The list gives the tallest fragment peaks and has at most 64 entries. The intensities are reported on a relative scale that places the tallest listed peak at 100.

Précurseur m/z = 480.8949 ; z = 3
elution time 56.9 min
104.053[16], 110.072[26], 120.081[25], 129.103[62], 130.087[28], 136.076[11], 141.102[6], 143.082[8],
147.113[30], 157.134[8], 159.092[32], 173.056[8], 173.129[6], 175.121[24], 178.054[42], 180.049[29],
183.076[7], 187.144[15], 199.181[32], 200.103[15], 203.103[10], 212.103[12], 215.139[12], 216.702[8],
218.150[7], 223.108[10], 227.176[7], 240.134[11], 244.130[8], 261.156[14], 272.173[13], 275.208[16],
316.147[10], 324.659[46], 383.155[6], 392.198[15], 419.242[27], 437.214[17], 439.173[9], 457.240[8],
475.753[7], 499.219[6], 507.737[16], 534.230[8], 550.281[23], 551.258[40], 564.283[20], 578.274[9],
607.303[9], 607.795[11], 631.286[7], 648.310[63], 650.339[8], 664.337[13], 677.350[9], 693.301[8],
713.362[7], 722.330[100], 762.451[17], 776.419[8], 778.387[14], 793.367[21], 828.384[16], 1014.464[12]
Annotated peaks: [(175.121, "y1"), (437.214, "y3"), (551.258, "y4"), (648.310, "y5"), (324.659, "y5^2+"), (419.242, "b3"), (550.281, "b4"), (607.303, "b5"), (722.330, "b6"), (793.367, "b7"), (534.230, "y4-17"), (631.286, "y5-17"), (316.147, "y5-17^2+"), (104.053, "immonium M"), (120.081, "immonium F"), (136.076, "immonium Y")]
Sequence: RYVMGDAPNFDR
Match probability: 99%
PTMs: none
Precursor error: +0.9 ppm
Explained intensity: 39%
Backbone bonds with an ion: 8 of 11
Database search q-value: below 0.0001
Order not fixed by the main ion series: R1-V3, F10-D11

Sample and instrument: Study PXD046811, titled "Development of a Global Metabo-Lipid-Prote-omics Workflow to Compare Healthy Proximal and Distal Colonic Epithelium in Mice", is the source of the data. The sample was prepared from Mus musculus. Recorded for this sample: genotype: wild type; health: healthy. The peptides result from digestion with trypsin. Acquisition: HCD on Q Exactive HF-X.